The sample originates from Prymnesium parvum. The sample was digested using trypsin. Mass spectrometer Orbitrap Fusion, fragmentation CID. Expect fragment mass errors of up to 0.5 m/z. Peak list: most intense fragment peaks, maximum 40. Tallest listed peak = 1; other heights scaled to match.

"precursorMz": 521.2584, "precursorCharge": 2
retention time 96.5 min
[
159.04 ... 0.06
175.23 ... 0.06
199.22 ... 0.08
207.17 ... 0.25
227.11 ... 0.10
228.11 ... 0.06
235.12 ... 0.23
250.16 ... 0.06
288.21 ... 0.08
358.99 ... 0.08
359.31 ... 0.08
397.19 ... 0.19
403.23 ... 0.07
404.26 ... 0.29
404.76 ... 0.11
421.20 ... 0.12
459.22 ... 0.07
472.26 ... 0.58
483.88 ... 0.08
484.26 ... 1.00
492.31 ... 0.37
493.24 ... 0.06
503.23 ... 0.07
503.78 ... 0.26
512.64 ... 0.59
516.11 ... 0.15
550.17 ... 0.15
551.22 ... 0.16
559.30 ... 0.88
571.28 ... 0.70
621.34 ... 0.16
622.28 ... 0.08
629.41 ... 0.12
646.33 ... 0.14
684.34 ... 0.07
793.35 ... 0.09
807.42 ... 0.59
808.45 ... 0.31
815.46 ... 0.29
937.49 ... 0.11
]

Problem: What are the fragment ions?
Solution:
- 175.23: y1
- 288.21: y2
- 492.31: y4
- 621.34: y5
- 807.42: y6
- 404.26: y6^2
- 235.12: b2
- 421.20: b3
- 550.17: b4
- 403.23: b3-18
- 207.17: a2
- 512.64: precursor-18^2
- 159.04: imm. W
- 493.24: y4 isotope
- 622.28: y5 isotope
- 808.45: y6 isotope

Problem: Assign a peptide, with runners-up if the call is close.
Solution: AYWEGFLR
Estimated confidence: very high

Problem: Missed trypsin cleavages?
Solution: No.